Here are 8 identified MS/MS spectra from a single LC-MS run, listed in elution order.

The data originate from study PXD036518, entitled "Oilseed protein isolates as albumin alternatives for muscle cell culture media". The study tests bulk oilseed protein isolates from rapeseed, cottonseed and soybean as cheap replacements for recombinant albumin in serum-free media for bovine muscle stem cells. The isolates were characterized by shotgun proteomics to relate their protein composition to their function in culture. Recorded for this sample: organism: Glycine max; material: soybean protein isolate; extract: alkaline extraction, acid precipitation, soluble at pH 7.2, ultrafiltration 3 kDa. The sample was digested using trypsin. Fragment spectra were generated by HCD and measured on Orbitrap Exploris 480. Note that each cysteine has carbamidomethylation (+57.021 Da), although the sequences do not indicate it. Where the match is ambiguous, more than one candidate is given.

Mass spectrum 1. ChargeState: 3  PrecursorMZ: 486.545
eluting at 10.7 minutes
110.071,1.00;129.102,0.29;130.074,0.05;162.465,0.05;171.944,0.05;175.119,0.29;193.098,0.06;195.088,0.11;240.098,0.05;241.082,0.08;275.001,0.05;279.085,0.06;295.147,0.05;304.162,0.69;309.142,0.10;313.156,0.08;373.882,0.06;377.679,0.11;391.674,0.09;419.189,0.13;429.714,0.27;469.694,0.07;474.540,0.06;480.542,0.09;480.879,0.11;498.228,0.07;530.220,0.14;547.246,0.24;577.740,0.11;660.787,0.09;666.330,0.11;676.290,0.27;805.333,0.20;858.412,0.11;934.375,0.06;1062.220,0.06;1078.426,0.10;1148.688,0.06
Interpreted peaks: y1 +R (175.119) | y2 +E (304.162) | y3 +D (419.189) | y4 +Q (547.246) | y5 +E (676.290) | y6 +E (805.333) | y7 +E (934.375) | y9 +GS (1078.426) | y12^2 +GGK (660.787) | b2 +HG (195.088) | b8^2 (391.674) | b11^2 +EQD (577.740) | y4-NH3 (530.220) | p-H2O^3 (480.542) | Imm-H (110.071) | p-H2O^3 M+1 (480.879)
Candidate peptides:
* HGGKGSEEEQDER | 0.99
Modifications: none
Theoretical neutral mass: 1456.6179 Da

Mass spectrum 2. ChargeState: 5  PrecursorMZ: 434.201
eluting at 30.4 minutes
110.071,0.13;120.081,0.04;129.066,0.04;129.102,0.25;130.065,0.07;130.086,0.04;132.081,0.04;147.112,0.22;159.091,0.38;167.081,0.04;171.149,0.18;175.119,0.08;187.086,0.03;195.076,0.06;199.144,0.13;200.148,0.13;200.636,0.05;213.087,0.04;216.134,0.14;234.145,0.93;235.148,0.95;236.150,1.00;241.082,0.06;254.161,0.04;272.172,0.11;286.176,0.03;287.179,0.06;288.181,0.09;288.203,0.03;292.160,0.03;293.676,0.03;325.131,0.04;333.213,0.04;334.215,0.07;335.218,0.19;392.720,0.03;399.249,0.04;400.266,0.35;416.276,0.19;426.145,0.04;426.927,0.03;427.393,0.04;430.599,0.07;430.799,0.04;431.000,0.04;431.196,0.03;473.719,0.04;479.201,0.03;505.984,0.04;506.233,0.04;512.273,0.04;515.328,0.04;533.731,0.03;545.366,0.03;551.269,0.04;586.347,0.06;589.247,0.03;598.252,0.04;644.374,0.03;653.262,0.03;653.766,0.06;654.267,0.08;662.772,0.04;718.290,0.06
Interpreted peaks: y1 +K (147.112) | y3 +PR (400.266) | y3^2 (200.636) | y4 +W (586.347) | y4^2 (293.676) | y8^2 (551.269) | b8^2 (533.731) | b9^2 +E (598.252) | b10^2 +E (662.772) | y1-H2O (129.102) | y1-NH3 (130.086) | b2-NH3 (241.082) | b9-H2O^2 (589.247) | b10-H2O^2 (653.766) | b11-NH3^2 (718.290) | p-H2O^5 (430.599) | p-NH3^5 (430.799) | Imm-H (110.071) | Imm-W (159.091) | p-NH3^5 M+1 (431.000) | p-NH3^5 M+2 (431.196) | b10-H2O^2 M+1 (654.267)
Candidate peptides:
* QEEEHEQREEQEWPRK | 0.90
Modifications: none
Theoretical neutral mass: 2165.9726 Da

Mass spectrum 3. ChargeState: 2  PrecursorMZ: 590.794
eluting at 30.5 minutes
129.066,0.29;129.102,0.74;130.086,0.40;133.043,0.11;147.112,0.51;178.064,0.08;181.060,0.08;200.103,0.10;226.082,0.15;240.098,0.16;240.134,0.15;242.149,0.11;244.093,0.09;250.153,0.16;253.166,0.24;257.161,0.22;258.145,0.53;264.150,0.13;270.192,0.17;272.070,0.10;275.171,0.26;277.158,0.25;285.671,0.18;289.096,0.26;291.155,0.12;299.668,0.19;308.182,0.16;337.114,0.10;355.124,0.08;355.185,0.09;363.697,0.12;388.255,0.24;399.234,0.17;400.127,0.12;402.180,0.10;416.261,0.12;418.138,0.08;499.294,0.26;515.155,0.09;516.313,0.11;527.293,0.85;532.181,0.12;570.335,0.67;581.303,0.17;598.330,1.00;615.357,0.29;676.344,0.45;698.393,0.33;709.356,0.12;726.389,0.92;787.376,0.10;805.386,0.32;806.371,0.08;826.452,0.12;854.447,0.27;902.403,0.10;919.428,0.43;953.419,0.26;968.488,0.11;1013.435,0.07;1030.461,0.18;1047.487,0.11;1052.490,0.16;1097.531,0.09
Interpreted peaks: y1 +K (147.112) | y6 (709.356) | y6^2 (355.185) | y8 +DE (953.419) | y9 +V (1052.490) | b7 (806.371) | y1-H2O (129.102) | y1-NH3 (130.086) | y2-H2O (258.145)
Candidate peptides:
* KVDEYGNVEK | 0.90
Modifications: none
Theoretical neutral mass: 1179.5772 Da

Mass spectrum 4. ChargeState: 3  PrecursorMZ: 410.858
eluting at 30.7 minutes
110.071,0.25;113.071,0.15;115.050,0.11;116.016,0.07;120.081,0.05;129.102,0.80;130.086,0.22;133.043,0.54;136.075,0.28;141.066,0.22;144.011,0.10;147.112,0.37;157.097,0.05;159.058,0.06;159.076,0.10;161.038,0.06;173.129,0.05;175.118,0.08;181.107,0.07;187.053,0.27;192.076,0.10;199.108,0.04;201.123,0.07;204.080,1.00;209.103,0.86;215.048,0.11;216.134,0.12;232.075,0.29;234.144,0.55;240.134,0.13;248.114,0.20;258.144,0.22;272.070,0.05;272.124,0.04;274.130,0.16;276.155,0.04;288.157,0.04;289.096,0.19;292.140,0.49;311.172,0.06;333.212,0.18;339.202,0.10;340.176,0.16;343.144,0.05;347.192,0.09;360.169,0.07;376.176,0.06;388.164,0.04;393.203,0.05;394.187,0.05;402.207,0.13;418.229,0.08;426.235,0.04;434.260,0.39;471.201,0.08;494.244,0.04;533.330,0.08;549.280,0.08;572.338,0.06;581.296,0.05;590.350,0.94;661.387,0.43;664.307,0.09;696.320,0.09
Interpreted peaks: y1 +K (147.112) | y2 +E (276.155) | y3 +A (347.192) | y4 +A (418.229) | y5 +Y (581.296) | y6 +D (696.320) | y8^2 +YK (494.244) | b2 +GG (115.050) | y1-H2O (129.102) | y1-NH3 (130.086) | y2-H2O (258.144) | Imm-Y (136.075)
Candidate peptides:
* GGEYKDYAAEK | 0.90
Modifications: none
Theoretical neutral mass: 1229.5564 Da
Likely interfering peptide: CAGVTVSK (2+), giving b2 (232.075) | y2 (234.144) | b3 (289.096) | y3 (333.212) | b4 (388.164) | y4 (434.260) | y5 (533.330) | y6 (590.350) | y7 (661.387)

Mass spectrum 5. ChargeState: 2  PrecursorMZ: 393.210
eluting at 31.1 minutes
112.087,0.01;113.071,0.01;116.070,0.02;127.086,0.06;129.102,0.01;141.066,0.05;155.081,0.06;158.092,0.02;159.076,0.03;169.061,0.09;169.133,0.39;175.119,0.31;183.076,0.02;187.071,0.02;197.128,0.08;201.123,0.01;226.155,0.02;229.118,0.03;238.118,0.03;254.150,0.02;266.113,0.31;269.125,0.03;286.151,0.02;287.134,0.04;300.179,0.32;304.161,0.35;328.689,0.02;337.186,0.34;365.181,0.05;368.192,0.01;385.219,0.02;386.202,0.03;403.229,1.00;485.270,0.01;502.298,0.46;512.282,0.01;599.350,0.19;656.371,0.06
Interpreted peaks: y1 +R (175.119) | y2 +E (304.161) | y3 +V (403.229) | y4 +V (502.298) | y5 +P (599.350) | y5^2 (300.179) | y6 +G (656.371) | y6^2 (328.689) | b2 +EG (187.071) | y1-NH3 (158.092) | y2-H2O (286.151) | y2-NH3 (287.134) | y3-H2O (385.219) | y3-NH3 (386.202) | y4-NH3 (485.270) | b2-H2O (169.061) | b3-H2O (266.113) | b4-H2O (365.181) | a2 (159.076) | internal GP-CO (127.086) | internal GP (155.081) | internal PV-CO (169.133) | internal PV (197.128) | internal VE-CO (201.123) | internal VE (229.118) | internal GPV (254.150) | Imm-R-NH3 (112.087)
Candidate peptides:
* EGPVVER | 0.99
Modifications: none
Theoretical neutral mass: 784.4079 Da

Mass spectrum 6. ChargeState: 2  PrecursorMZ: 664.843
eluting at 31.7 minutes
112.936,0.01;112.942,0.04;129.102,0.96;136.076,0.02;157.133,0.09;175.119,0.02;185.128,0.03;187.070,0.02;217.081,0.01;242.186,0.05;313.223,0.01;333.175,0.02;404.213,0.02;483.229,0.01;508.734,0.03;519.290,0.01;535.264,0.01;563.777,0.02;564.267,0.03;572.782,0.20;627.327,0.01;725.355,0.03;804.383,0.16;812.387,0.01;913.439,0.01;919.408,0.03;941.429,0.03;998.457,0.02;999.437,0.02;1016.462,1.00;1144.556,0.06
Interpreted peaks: y6 (804.383) | y7 +D (919.408) | y8 +P (1016.462) | y8^2 (508.734) | b3 +KAI (313.223) | y1-H2O (129.102) | y8-H2O (998.457) | y8-NH3 (999.437) | internal AI-CO (157.133) | internal AI (185.128)
Candidate peptides:
* KAIPDLWEDNK | 0.90
Modifications: none
Theoretical neutral mass: 1327.6772 Da

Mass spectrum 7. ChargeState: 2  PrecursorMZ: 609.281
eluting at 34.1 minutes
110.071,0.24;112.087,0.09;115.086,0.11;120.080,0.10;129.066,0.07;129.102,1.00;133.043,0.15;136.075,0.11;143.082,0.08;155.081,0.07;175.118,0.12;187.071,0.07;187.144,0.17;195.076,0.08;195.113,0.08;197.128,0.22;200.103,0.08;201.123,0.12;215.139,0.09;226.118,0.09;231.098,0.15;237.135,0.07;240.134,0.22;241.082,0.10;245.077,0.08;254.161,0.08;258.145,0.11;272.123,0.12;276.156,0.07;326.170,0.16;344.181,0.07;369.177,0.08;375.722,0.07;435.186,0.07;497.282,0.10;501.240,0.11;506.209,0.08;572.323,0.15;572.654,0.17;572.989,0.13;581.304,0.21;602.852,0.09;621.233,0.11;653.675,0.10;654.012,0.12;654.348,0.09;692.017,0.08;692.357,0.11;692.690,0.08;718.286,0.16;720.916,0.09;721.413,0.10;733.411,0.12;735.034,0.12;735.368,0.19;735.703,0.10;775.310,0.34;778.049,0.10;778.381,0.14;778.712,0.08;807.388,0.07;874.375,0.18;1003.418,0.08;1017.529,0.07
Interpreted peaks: y2 +EK (276.156) | y4 +DD (506.209) | y5 +D (621.233) | y6 +P (718.286) | y7 +G (775.310) | y8 +V (874.375) | y9 +E (1003.418) | b2 +LT (215.139) | b3 +E (344.181) | y1-H2O (129.102) | y2-H2O (258.145) | b2-H2O (197.128) | b3-H2O (326.170) | a2 (187.144) | internal VGPD (369.177)
Candidate peptides:
* LTEVGPDDDEK | 0.99
Modifications: none
Theoretical neutral mass: 1216.5459 Da

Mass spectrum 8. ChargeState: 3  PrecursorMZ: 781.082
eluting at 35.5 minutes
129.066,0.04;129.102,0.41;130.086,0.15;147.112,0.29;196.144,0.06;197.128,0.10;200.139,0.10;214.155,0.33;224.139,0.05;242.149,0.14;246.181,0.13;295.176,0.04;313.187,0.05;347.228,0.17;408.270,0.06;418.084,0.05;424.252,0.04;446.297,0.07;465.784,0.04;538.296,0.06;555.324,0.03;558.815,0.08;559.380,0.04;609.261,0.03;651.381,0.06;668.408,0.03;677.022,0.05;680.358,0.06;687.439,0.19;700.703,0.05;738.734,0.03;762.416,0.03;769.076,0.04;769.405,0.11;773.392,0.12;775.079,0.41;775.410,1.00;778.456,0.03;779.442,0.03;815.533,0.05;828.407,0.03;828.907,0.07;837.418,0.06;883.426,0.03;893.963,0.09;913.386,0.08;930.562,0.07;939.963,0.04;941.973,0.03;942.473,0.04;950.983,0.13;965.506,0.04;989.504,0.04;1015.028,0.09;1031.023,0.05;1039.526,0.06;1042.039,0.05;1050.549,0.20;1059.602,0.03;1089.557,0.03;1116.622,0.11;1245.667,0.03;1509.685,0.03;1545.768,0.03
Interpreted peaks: y1 +K (147.112) | y2 +V (246.181) | y3 +T (347.228) | y4 +V (446.297) | y5 +I (559.380) | y7 +GA (687.439) | y8 +K (815.533) | y8^2 (408.270) | y9 +D (930.562) | y9^2 (465.784) | y10 +E (1059.602) | y11 +G (1116.622) | y11^2 (558.815) | y12 +E (1245.667) | y13^2 +N (680.358) | y15 +GE (1545.768) | y15^2 (773.392) | y16^2 +Q (837.418) | y17^2 +L (893.963) | y18^2 +N (950.983) | y19^2 +K (1015.028) | y19^3 (677.022) | y20^2 +A (1050.549) | y20^3 (700.703) | b2 +QI (242.149) | b3 +A (313.187) | b5 +KN (555.324) | b6 +L (668.408) | y1-H2O (129.102) | y1-NH3 (130.086) | y16-H2O^2 (828.407) | y16-NH3^2 (828.907) | y18-H2O^2 (941.973) | y18-NH3^2 (942.473) | y20-NH3^2 (1042.039) | b2-H2O (224.139) | b3-H2O (295.176) | b4-NH3 (424.252) | b5-NH3 (538.296) | b6-NH3 (651.381) | b7-H2O (778.456) | b7-NH3 (779.442) | b9-NH3 (965.506) | b14-NH3 (1509.685) | b17-NH3^2 (883.426) | b18-NH3^2 (939.963) | b19-NH3^2 (989.504) | b20-H2O^2 (1039.526) | b21-NH3^2 (1089.557) | a2 (214.155) | p-H2O^3 (775.079) | p-NH3^3 (775.410) | internal GA (129.066) | internal AK (200.139)
Candidate peptides:
* QIAKNLQGENEGEDKGAIVTVK | 0.99
Modifications: none
Theoretical neutral mass: 2340.2285 Da